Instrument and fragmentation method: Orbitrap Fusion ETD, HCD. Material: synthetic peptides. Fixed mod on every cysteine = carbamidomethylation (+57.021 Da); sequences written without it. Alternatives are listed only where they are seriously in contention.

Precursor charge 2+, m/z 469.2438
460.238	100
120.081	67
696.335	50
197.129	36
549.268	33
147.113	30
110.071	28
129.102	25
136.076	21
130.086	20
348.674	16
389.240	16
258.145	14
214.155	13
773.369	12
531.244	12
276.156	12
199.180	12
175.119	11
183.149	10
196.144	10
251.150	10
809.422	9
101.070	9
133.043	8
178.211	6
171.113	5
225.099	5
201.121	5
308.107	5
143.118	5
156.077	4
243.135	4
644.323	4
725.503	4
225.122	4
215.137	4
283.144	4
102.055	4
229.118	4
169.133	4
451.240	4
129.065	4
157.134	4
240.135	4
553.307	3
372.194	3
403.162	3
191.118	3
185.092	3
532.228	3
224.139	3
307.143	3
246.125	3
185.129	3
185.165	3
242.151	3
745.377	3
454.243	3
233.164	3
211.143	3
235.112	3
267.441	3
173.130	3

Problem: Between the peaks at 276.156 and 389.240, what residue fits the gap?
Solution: The gap equals 113.084 and corresponds to leucine or isoleucine (L/I), which has a residue mass of 113.084.

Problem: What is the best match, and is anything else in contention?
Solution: QLFCLEK [secure, 99%]

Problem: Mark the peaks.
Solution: y1 147.113 | y2 276.156 | y3 389.240 | y5 696.335 | y5^2 348.674 | y6 809.422 | b2 242.151 | y1-H2O 129.102 | y1-NH3 130.086 | y2-H2O 258.145 | b2-H2O 224.139 | b2-NH3 225.122 | b3-NH3 372.194 | b4-H2O 531.244 | b4-NH3 532.228 | b5-H2O 644.323 | b6-H2O 773.369 | a1 101.070 | a2 214.155 | p-H2O^2 460.238 | int(LE-CO) 215.137 | int(LE) 243.135 | int(FC) 308.107 | int(CLE) 403.162 | imm. E 102.055 | imm. F 120.081 | imm. C(cam) 133.043